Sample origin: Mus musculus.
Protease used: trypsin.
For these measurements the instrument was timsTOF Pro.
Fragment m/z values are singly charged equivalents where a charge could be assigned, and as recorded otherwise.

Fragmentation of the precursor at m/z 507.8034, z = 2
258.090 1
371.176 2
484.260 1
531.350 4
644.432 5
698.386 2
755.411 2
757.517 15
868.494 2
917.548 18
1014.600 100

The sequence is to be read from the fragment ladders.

Precursor m/z = 507.8034, charge = 2+, neutral mass = 1013.592 Da.

y series, read from the C-terminus, starting from water plus a proton (19.018):
y? 531.350: +512.332 = an unread stretch
y? 644.432: +113.082 = L/I
y? 757.517: +113.085 = L/I
y? 917.548: +160.031 = C(+57.02)
Last y ion to MH+: 97.05 = P

b-ion ladder, read starting at the N-terminus, from a single proton (1.007):
b2 258.090: +257.083 = possibly C(+57.02) + P, or E + Q
b3 371.176: +113.086 = L/I
b4 484.260: +113.084 = L/I
b? 698.386: +214.126 = possibly L/I + T
b? 755.411: +57.025 = G
b? 868.494: +113.083 = L/I
MH+ - H2O - last b ion: 128.09 = K

Sequence with mass gaps: PC[Carbamidomethyl]LL(214.126 Da)GLK. Leu and Ile weigh the same, so both are written L.

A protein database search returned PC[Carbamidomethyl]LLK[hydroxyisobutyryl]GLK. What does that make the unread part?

K[hydroxyisobutyryl] accounts for the 214.126 gap (calc. 214.132).
Its calculated mass is 1013.594 Da, and the precursor gives 1013.592.

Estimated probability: 0.90
Assigned peaks: prec 1014.600; y7 917.548; y6 757.517; y5 644.432; y4 531.350; b3 371.176; b6 755.411; b7 868.494; b5 698.386; b4 484.260; b2 258.090